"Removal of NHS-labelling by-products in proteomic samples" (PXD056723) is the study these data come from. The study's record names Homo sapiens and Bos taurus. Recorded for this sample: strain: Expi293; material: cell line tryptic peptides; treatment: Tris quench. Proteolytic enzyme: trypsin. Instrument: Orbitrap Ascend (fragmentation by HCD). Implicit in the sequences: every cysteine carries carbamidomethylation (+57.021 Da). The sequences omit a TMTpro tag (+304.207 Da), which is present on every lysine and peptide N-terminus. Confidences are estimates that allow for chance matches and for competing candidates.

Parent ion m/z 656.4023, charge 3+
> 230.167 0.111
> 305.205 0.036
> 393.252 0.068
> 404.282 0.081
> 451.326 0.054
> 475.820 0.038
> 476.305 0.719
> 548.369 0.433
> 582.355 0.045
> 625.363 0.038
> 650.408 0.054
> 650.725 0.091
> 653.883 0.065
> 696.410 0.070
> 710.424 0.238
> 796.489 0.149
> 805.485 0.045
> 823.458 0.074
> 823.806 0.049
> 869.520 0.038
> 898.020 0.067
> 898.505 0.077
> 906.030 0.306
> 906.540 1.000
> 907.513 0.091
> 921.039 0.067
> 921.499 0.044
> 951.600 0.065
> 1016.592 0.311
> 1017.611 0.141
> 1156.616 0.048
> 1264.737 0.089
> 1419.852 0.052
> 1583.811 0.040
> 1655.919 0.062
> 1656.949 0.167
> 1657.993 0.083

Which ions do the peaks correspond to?
  451.326 y1
  548.369 y2
  1016.592 y7
  404.282 b1
  951.600 b3
  476.305 b3^2
  625.363 b6^2
  653.883 b7^2
  1419.852 b8
  710.424 b8^2
  650.408 parent-H2O^3
  650.725 parent-NH3^3

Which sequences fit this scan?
{"VKDPNSGLPK": 0.99}

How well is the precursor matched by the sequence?
Since the calculated m/z is 656.4084, the error works out to -9.3 ppm.